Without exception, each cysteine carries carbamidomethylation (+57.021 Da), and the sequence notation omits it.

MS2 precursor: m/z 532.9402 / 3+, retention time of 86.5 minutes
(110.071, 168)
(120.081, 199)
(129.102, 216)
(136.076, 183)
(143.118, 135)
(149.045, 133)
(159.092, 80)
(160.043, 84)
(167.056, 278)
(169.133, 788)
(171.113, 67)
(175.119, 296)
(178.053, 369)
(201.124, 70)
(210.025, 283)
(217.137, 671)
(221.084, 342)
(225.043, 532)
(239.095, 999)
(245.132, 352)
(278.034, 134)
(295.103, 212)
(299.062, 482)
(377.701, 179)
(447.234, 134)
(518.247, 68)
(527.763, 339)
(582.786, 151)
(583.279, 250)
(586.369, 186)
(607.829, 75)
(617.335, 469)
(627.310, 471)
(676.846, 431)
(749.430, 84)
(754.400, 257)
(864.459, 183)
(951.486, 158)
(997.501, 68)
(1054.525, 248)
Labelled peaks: 110.071 Imm-H | 143.118 int VA-CO | 159.092 Imm-W | 171.113 int VA | 175.119 y1 | 217.137 a2 | 245.132 b2 | 377.701 y7^2 | 447.234 y4 | 527.763 y10^2 | 582.786 y11-H2O^2 | 583.279 y11-NH3^2 | 617.335 y6 | 627.310 y12^2 | 676.846 y13^2 | 754.400 y7 | 997.501 y9 | 1054.525 y10
Best hit: LMVAQGGWHGLGNTR
Match confidence: high
Next best: none found
Chemical formula: C69H109N23O19S | Backbone bonds with an ion: 8 of 14 | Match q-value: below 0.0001 | From protein: GTPase Obg (obg, Q9HVL8) | Residues: 115-129 | Taxon: Pseudomonas aeruginosa

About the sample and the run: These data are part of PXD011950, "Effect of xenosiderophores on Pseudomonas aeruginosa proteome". The sample was obtained from Pseudomonas aeruginosa PAO1. The sample: strain: PAO1; material: cell lysate; medium: iron-starvation medium. Proteolysis was carried out with trypsin. Mass spectrometer used: Q Exactive.